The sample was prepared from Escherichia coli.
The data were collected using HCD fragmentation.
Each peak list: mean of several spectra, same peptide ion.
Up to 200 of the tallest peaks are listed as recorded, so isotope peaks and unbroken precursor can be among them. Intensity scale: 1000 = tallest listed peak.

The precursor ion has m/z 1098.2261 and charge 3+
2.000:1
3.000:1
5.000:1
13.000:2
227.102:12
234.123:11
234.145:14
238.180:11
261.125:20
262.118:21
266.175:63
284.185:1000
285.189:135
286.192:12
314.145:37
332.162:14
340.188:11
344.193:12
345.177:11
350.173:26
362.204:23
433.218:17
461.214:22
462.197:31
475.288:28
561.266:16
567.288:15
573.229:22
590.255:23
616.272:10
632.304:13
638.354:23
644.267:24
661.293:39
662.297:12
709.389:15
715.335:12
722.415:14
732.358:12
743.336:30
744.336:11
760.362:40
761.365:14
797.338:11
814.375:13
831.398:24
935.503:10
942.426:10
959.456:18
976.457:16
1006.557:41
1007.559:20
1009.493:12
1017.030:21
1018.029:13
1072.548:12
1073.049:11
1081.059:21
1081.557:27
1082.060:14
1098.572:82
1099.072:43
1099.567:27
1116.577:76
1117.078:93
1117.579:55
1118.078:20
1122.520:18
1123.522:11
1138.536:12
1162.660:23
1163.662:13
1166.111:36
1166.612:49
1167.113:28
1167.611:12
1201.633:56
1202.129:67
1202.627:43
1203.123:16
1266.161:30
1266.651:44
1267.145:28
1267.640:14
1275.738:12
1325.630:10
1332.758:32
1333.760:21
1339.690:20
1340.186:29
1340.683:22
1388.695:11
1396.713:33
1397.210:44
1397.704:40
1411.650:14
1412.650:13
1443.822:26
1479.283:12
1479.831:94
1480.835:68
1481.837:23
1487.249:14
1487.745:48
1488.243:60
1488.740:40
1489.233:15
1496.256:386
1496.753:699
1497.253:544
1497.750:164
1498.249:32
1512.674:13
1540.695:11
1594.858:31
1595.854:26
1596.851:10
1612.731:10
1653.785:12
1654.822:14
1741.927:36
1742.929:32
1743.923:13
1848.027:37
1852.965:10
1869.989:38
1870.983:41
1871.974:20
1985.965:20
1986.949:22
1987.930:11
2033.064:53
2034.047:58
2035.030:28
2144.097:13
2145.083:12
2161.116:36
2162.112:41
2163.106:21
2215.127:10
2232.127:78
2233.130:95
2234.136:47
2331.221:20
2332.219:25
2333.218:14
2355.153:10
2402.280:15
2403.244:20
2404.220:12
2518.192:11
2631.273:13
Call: N[+0.9840]KTQNFEVVAQYQFDFGLRPSIAYLQSK [likely, 65%]; or NKTQN[+0.9840]FEVVAQYQFDFGLRPSIAYLQSK [long shot, 30%]
Matched peaks for the first candidate:
* 234.145 = y2
* 362.204 = y3
* 475.288 = y4
* 638.354 = y5
* 709.389 = y6
* 1006.557 = y9
* 1162.660 = y10
* 1275.738 = y11
* 1332.758 = y12
* 1479.831 = y13
* 1594.858 = y14
* 1741.927 = y15
* 1869.989 = y16
* 935.503 = y16^2
* 2033.064 = y17
* 1017.030 = y17^2
* 2161.116 = y18
* 1081.059 = y18^2
* 1116.577 = y19^2
* 2331.221 = y20
* 1166.111 = y20^2
* 345.177 = b3
* 344.193 = y3-H2O
* 1852.965 = y16-NH3
* 2144.097 = y18-NH3
* 1072.548 = y18-NH3^2
* 2215.127 = y19-NH3
* 227.102 = b2-NH3
* 1007.559 = y9+i
* 1073.049 = y18-NH3^2+i
* 1081.557 = y18^2+i
* 1082.060 = y18^2+2i
* 1117.078 = y19^2+i
* 1117.579 = y19^2+2i
* 1118.078 = y19^2+3i
* 1163.662 = y10+i
* 1166.612 = y20^2+i
* 1167.113 = y20^2+2i
* 1167.611 = y20^2+3i
* 1333.760 = y12+i
* 1480.835 = y13+i
* 1481.837 = y13+2i
* 1595.854 = y14+i
* 1596.851 = y14+2i
* 1742.929 = y15+i
* 1743.923 = y15+2i
* 1870.983 = y16+i
* 1871.974 = y16+2i
* 2034.047 = y17+i
* 2035.030 = y17+2i
* 2145.083 = y18-NH3+i
* 2162.112 = y18+i
* 2163.106 = y18+2i
* 2332.219 = y20+i
* 2333.218 = y20+2i